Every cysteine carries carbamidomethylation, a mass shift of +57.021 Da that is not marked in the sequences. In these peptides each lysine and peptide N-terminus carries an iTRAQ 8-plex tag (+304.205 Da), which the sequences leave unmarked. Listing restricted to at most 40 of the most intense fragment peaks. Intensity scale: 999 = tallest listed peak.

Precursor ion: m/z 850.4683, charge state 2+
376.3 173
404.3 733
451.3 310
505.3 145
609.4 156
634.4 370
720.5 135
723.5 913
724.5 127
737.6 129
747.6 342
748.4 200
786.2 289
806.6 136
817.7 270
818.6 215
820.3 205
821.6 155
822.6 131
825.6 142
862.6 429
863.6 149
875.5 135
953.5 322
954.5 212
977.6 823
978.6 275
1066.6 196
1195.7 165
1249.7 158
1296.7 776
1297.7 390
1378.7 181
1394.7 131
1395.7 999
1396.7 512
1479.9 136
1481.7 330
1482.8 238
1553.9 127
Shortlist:
  VTEIDDNGTK: 99%
Mods: only the fixed ones | Theoretical neutral mass: 1698.9250 Da | Precursor mass error: -1.7 ppm | Intensity explained: 62% | Bonds covered: 8 of 9 | Precursor neutral mass: 1698.922 Da | Stretches of unproven order: G8-T9
Peak annotations:
376.3 173 a1
404.3 733 b1
451.3 310 y1
505.3 145 b2
609.4 156 y3
634.4 370 b3
720.5 135 ?
723.5 913 y4
724.5 127 y4 M+1
737.6 129 ?
747.6 342 b4
748.4 200 b4 M+1
786.2 289 ?
806.6 136 ?
817.7 270 ?
818.6 215 ?
820.3 205 ?
821.6 155 ?
822.6 131 ?
825.6 142 ?
862.6 429 b5
863.6 149 b5 M+1
875.5 135 ?
953.5 322 y6
954.5 212 y6 M+1
977.6 823 b6
978.6 275 b6 M+1
1066.6 196 y7
1195.7 165 y8
1249.7 158 b9
1296.7 776 y9
1297.7 390 y9 M+1
1378.7 181 ?
1394.7 131 ?
1395.7 999 ?
1396.7 512 ?
1479.9 136 ?
1481.7 330 ?
1482.8 238 ?
1553.9 127 ?

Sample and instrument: The sample material stems from Rattus rattus. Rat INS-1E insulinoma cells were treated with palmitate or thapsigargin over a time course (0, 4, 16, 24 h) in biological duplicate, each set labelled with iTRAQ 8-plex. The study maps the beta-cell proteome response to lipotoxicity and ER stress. Proteins were digested with trypsin. Data were collected with CID fragmentation on LTQ Orbitrap Velos. Fragment masses are of low resolution, good to about 0.5 m/z.